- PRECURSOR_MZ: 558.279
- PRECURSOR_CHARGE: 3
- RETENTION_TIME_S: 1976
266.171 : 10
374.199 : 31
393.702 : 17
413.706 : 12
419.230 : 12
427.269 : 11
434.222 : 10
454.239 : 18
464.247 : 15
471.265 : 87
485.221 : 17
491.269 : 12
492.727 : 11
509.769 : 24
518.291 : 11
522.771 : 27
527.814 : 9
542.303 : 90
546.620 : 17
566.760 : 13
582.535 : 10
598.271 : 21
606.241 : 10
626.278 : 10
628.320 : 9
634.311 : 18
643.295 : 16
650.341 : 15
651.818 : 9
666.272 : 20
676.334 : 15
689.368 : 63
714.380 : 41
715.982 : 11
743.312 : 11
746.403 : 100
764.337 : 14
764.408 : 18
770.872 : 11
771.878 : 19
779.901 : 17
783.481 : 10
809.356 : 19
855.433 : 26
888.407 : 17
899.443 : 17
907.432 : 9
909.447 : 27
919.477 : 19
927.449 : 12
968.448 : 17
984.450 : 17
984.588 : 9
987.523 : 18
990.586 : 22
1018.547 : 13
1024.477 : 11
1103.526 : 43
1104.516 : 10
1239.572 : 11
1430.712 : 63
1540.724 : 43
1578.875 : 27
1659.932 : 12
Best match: HKAPGSADYGFAPAAGR
Confidence: firm, 99%
PTMs: none | Formula: C74H109N23O22 | Bond coverage: 7 of 16 | Protein's organism: Homo sapiens | Measured neutral mass: 1671.815 Da
Fragment ions: 454.239: y(5)-NH3, 471.265: y(5), 491.269: b(5), 492.727: b(10)++, 542.303: y(6), 689.368: y(7), 909.447: y(9), 984.450: b(10), 1024.477: y(10), 1239.572: y(13)

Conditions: Taxonomy: Homo sapiens. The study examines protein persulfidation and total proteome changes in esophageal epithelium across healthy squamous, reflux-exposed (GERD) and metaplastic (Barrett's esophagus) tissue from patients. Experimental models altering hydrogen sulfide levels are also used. The sample: material: esophageal biopsy. Proteolytic enzyme: trypsin. Spectrometer: timsTOF Pro 2.